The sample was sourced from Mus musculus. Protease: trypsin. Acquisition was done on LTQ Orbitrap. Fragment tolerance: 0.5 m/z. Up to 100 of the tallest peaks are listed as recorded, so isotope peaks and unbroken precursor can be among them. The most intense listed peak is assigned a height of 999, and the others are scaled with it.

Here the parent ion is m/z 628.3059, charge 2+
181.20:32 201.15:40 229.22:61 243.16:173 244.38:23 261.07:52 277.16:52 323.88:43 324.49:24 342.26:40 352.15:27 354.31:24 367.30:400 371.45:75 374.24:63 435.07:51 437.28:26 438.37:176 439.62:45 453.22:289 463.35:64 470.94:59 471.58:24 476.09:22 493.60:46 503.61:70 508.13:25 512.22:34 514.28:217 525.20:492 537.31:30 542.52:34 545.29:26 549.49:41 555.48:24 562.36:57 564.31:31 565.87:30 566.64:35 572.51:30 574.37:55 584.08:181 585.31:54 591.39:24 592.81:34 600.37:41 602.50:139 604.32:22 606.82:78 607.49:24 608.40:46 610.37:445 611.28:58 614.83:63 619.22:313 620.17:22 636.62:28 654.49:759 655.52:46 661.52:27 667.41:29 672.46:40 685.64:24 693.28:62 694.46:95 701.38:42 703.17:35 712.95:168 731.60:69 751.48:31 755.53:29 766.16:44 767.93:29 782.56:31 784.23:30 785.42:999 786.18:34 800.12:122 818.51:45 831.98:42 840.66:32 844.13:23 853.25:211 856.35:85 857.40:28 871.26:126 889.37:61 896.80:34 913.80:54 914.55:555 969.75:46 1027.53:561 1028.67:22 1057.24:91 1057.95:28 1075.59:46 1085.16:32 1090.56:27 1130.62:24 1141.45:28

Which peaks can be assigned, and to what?
y1 (181.20), a2 (201.15), b2 (229.22), b3 (342.26), y2 (367.30), y3 (438.37), b4-H2O (453.22), y8^2 (514.28), y4 (525.20), b5 (602.50), prec-H2O^2 (619.22), y5 (654.49), y5 13C (655.52), y6 (785.42), b7 (818.51), b8 (889.37), y7 (914.55), y8 (1027.53), y8 13C (1028.67), b9 (1075.59)

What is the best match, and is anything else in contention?
1. EVLEMESAWR[Label:13C(6)]	99%

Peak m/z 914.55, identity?
m/z: 914.55 | Ion: y7 | Description: the last 7 residues (EMESAWR), charge 1+